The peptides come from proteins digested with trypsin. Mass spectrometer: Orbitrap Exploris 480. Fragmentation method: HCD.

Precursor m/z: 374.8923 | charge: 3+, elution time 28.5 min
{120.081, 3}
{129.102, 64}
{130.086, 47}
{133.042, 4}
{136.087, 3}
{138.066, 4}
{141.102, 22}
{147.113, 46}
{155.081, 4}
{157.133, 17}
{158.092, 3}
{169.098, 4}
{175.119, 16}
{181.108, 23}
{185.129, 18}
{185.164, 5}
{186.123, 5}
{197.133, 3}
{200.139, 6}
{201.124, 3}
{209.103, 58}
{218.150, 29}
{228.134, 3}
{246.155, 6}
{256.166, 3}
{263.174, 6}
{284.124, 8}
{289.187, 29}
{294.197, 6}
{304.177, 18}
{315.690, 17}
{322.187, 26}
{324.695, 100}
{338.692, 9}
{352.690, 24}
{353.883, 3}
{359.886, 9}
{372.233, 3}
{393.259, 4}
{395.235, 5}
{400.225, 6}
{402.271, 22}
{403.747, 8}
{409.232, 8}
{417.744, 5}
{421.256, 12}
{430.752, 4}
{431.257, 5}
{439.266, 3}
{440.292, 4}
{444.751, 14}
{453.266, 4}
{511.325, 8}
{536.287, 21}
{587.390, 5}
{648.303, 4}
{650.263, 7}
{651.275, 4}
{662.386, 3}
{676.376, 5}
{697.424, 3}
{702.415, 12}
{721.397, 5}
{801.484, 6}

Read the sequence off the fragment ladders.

A precursor at m/z 374.8923 with charge 3+ means a neutral mass of 1121.655 Da.

Take water plus a proton (19.018) as the start and read the y series from the C-terminus:
y1 147.113: +128.095 = K
y2 218.150: +71.037 = A
y3 289.187: +71.037 = A
y4 402.271: +113.084 = L/I
y5 587.390: +185.119 = K(+57.02)
y6 702.415: +115.025 = D
y7 801.484: +99.069 = V
The whole peptide (MH+) lies 321.18 above the last y ion, matching a gap (residues unknown)

b ions: N-terminus first, starting mass one proton (1.007):
b2 209.103: +208.096 = maybe A + H; order not shown
b3 322.187: +113.084 = L/I
b4 421.256: +99.069 = V
b5 536.287: +115.031 = D
b6 721.397: +185.110 = K(+57.02)

Sequence with mass gaps: [gap 208.096]LVDK(+57.02)LAAK. Each L may be isoleucine.

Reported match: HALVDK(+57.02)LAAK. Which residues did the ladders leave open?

208.096: HA, 208.096 by calculation
Calculated mass 1121.656 Da; observed 1121.655 Da.

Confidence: fairly confident
Matched peaks: y1-18 at 129.102 | y1-17 at 130.086 | y1 at 147.113 | int. AL-28 at 157.133 | a2 at 181.108 | int. AL at 185.129 | y2-18 at 200.139 | y2-17 at 201.124 | b2 at 209.103 | y2 at 218.150 | int. LAA at 256.166 | y3 at 289.187 | y5^2 at 294.197 | b3-18 at 304.177 | b3 at 322.187 | b6-17^2 at 352.690 | a4 at 393.259 | y4 at 402.271 | b7-17^2 at 409.232 | b7^2 at 417.744 | b4 at 421.256 | b8-17^2 at 444.751 | b8^2 at 453.266 | b5 at 536.287 | y5 at 587.390 | y6 at 702.415 | b6 at 721.397 | y7 at 801.484